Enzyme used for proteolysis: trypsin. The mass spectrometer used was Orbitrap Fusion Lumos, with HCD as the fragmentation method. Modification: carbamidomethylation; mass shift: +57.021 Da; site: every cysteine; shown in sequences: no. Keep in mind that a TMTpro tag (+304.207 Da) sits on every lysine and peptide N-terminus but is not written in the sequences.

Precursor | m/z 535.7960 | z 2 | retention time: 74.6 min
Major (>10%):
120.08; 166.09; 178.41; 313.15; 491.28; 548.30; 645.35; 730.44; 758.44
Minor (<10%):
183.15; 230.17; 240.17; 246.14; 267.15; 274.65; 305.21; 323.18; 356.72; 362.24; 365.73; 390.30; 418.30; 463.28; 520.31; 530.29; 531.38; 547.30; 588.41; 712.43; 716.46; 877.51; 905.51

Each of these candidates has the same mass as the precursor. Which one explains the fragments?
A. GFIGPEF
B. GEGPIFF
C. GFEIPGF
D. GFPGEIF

B; GEGPIFF. Matched b and y fragment ions: 3 for A, 8 for B, 3 for C and 3 for D.

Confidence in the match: confident
Ion assignments:
  120.08 F immonium
  166.09 y1
  305.21 whole tag
  313.15 y2
  362.24 b1
  463.28 a2
  491.28 b2
  520.31 a3
  530.29 b3-H2O
  548.30 b3
  645.35 b4
  730.44 a5
  758.44 b5
  877.51 a6
  905.51 b6